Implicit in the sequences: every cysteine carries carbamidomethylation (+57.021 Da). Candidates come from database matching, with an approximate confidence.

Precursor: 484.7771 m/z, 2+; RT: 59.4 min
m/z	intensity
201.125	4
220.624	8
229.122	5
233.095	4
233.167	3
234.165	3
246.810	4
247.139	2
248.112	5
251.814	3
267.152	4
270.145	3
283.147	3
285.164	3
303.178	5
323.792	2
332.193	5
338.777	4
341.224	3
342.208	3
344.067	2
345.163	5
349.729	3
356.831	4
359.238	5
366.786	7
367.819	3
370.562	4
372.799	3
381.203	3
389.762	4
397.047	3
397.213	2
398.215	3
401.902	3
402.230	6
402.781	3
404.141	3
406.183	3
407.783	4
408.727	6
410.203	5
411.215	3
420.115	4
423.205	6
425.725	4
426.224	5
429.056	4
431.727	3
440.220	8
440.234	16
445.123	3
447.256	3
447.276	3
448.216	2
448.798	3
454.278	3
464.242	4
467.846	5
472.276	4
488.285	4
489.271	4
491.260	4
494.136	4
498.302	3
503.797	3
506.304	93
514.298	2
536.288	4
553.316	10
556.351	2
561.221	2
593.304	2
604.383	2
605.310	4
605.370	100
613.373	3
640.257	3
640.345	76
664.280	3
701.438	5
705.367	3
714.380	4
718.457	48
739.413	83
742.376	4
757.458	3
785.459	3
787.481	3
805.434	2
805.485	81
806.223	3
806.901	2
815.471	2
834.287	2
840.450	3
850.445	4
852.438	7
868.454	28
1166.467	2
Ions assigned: 359.238 is y3+ +IAR | 506.304 is y4+ +F | 605.370 is y5+ +V | 718.457 is y6+ +I | 805.485 is y7+ +S | 341.224 is y3-H2O+ | 342.208 is y3-NH3+ | 489.271 is y4-NH3+ | 701.438 is y6-NH3+ | 787.481 is y7-H2O+ | 332.193 is int FIA | 447.256 is int SIVF
Sequences that fit:
  YSIVFIAR [0.99]
Monoisotopic mass: 967.5491 Da
Mass error: -9.8 ppm
Matched intensity: 41%
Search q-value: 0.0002
Measured neutral mass: 967.540 Da

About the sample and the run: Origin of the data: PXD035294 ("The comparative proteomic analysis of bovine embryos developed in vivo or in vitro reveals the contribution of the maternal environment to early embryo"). organism=Bos taurus. The sample: material: pool of 4 embryos; time: 4-6 cell stage. Proteins were cut into peptides with trypsin. Analysis was carried out on timsTOF.